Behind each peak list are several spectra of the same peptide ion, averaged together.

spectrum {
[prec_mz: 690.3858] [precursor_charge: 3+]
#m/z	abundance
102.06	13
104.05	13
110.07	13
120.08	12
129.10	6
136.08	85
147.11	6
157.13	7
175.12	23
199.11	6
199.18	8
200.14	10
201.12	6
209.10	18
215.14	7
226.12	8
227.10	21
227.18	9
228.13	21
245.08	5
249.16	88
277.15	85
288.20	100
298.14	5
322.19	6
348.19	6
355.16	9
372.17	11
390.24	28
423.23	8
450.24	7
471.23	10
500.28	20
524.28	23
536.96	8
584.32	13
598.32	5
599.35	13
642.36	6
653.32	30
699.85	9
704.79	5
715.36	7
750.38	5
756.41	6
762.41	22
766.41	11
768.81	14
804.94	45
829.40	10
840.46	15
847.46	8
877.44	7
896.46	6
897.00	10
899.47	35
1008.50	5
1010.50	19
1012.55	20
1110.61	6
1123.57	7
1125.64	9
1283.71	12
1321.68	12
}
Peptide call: YLLAPEVSALLHYVPDLR (near certain, 99%)
Mods: none
Molecular formula: C98H153N23O26
Explained intensity: 65%
Bonds covered: 13 of 17
Order taken from the database: Y1-L2, E6-V7, S8-A9, P15-D16
Fragment annotation:
- 102.06: imm(E)
- 110.07: imm(H)
- 136.08: imm(Y)
- 175.12: y1
- 199.11: PE-CO internal
- 199.18: LL-CO internal
- 227.10: PE internal
- 227.18: LL internal
- 249.16: a2
- 277.15: b2
- 288.20: y2
- 298.14: APE internal
- 390.24: b3
- 450.24: y7(2+)
- 500.28: y4
- 599.35: y5
- 642.36: y11(2+)
- 756.41: y13(2+)
- 762.41: y6
- 804.94: y14(2+)
- 840.46: y15(2+)
- 897.00: y16(2+)
- 899.47: y7
- 1012.55: y8
- 1125.64: y9
- 1283.71: y11

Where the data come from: Sample species: Escherichia coli. Fragment ions were generated by HCD.